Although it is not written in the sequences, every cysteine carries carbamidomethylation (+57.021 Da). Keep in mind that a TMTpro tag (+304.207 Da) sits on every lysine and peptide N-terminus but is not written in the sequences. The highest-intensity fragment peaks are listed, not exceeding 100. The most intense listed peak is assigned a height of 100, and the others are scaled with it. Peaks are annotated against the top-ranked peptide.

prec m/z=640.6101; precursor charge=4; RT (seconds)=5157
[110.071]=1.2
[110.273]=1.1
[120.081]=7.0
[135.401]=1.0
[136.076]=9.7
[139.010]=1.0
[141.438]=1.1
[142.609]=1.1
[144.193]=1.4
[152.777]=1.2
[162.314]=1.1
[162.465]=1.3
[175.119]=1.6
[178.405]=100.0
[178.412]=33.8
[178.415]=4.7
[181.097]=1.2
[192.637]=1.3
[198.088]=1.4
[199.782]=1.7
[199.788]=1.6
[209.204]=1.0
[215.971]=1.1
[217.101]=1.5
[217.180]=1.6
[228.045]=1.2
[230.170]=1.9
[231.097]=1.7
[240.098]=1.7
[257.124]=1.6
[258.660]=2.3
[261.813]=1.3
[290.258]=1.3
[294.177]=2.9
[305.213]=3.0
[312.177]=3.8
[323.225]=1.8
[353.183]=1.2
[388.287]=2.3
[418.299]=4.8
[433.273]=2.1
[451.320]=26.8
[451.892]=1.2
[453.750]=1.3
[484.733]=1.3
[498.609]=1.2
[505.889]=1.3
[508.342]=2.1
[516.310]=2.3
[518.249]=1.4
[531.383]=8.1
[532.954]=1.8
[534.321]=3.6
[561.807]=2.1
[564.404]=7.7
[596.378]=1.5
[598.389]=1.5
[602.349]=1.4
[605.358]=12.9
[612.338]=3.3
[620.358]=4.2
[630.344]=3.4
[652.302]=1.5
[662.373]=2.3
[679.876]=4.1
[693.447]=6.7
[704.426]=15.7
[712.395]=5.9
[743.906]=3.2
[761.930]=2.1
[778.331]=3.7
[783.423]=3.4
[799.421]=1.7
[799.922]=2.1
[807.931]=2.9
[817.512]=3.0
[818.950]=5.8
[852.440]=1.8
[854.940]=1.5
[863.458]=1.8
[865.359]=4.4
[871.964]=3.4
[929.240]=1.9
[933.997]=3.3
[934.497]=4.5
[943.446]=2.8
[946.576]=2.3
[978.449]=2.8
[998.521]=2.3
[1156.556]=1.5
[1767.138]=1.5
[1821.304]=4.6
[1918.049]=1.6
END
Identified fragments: tag ion at 305.213; b1+ at 433.273; y1+ at 451.320; b2-H2O+ at 516.310; b2+ at 534.321; y2+ at 564.404; b3+ at 605.358; y8++ at 630.344; y9++ at 679.876; y3+ at 693.447; b4+ at 704.426; y10++ at 743.906; y11-NH3++ at 799.421; y11-NH3++ M+1 at 799.922; y11++ at 807.931; b5+ at 817.512; y12-NH3++ at 863.458; y12++ at 871.964
Peptide call: QTAVLQQQVTVNTEELK, carrying a sodium ion in place of a proton (+21.982 Da) at an undetermined site, 90%
Neutral mass: 2558.411 Da

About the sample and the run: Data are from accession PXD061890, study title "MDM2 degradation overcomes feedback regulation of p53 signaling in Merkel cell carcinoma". Taxon: Homo sapiens. Cleavage enzyme: trypsin. The spectra come from Orbitrap Fusion Lumos, and fragmentation was by HCD.